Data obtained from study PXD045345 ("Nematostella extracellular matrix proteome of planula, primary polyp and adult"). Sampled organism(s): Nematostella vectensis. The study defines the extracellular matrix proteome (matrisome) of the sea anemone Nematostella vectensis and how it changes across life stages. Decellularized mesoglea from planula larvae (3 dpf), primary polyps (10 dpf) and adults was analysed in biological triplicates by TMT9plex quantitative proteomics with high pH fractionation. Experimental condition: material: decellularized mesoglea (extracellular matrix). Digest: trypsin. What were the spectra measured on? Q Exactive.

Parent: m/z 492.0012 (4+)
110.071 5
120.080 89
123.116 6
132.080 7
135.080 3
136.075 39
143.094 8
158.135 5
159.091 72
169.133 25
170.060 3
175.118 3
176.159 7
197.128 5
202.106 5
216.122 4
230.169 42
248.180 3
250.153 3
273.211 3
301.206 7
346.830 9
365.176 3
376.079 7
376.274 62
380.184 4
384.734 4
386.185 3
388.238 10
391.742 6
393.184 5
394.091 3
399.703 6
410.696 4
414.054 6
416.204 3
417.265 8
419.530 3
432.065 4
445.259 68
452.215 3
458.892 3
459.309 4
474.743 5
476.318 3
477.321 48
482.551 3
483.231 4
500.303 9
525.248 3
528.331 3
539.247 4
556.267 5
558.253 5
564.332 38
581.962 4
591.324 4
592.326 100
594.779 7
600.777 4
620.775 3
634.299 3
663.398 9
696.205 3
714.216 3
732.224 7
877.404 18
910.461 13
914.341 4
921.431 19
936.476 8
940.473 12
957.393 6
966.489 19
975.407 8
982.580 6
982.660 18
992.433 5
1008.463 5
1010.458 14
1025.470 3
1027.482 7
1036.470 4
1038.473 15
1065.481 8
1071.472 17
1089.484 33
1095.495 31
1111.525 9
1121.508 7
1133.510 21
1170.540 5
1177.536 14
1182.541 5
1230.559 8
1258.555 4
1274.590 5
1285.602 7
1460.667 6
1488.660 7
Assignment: (tmt)-ASGFPVPDTYWTK(tmt) and a calcium ion in place of two protons (+37.947 Da), position not fixed by the fragments
How sure: fairly confident
Protein's organism: Nematostella vectensis
Labelled peaks: 376.27 = y1 | 477.32 = y2 | 663.40 = y3 | 1177.54 = y7 | 301.21 = b1 | 388.24 = b2 | 445.26 = b3 | 592.33 = b4 | 1038.47 = b8 | 1488.66 = b11 | 459.31 = y2-H2O | 1121.51 = b9-H2O | 273.21 = a1 | 417.27 = a3 | 564.33 = a4 | 1460.67 = a11 | 169.13 = int PV-CO | 197.13 = int PV | 120.08 = F immonium | 136.08 = Y immonium | 159.09 = W immonium | 230.17 = tag ion